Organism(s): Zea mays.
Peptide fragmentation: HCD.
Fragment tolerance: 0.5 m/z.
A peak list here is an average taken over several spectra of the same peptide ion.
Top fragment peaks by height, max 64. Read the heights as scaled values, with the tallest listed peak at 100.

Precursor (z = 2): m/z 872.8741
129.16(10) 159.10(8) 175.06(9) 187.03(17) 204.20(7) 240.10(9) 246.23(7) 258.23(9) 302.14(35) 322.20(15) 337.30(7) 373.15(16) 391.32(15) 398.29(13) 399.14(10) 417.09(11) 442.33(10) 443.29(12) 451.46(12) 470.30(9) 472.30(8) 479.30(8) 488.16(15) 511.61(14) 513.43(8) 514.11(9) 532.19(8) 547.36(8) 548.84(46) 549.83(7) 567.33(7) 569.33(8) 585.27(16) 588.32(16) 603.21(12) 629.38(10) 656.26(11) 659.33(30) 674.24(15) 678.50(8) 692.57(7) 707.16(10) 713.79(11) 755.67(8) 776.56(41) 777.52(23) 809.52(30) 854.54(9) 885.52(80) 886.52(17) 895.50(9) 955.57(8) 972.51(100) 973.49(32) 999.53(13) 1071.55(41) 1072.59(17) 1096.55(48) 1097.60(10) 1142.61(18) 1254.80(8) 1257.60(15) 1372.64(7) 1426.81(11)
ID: ADDADDAVSPEAHEFR [99%]
Monoisotopic mass: 1743.7336 Da; Matched intensity: 53%; Cleavages seen: 12 of 15; Stretches of unproven order: A1-D2, P10-E11, H13-E14
Peak identities: y1 at 175.06, y2 at 322.20, y4 at 588.32, y5 at 659.33, y7 at 885.52, y8 at 972.51, y9 at 1071.55, y10 at 1142.61, y11 at 1257.60, y11(2+) at 629.38, y12 at 1372.64, b2 at 187.03, b3 at 302.14, b4 at 373.15, b5 at 488.16, b6 at 603.21, b7 at 674.24, y8-NH3 at 955.57, b5-H2O at 470.30, b6-H2O at 585.27, b7-H2O at 656.26, a2 at 159.10, y7 13C at 886.52, y8 13C at 973.49, y9 13C at 1072.59